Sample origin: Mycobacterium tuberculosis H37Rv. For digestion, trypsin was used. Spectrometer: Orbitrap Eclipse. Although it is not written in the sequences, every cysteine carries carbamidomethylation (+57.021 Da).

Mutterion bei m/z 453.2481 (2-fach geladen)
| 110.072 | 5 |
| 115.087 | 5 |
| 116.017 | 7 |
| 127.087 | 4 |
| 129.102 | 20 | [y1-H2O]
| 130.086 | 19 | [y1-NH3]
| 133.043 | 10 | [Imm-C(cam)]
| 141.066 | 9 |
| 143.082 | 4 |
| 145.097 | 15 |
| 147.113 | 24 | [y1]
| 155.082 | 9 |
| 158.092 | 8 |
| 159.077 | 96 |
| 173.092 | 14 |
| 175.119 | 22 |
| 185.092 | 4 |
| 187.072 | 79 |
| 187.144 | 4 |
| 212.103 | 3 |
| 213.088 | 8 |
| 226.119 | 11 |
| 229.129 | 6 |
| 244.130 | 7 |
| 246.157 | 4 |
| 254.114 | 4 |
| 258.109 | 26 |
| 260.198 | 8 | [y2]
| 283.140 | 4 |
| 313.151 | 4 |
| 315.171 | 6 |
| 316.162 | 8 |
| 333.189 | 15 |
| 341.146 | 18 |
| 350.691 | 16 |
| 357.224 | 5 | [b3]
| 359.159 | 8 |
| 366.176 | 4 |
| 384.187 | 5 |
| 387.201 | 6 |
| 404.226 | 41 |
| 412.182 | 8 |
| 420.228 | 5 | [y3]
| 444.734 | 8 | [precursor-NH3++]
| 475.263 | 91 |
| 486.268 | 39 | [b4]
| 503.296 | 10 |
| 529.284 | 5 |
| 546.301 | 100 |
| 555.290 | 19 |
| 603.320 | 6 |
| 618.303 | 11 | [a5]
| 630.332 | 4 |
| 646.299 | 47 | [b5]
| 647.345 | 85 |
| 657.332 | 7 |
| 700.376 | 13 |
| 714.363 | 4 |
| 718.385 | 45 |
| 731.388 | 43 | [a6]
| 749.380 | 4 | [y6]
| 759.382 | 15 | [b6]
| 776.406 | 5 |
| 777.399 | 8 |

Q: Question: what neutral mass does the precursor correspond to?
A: A neutral mass of 904.482 Da follows from (m/z − 1.00728) × 2.

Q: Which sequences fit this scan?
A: RVTECLK [99%]
Another precursor seems to contribute: DAATAAASAR (2+), giving 175.12: y1, 187.07: b2, 246.16: y2, 258.11: b3, 333.19: y3, 359.16: b4, 404.23: y4, 475.26: y5, 546.30: y6, 647.35: y7, 718.39: y8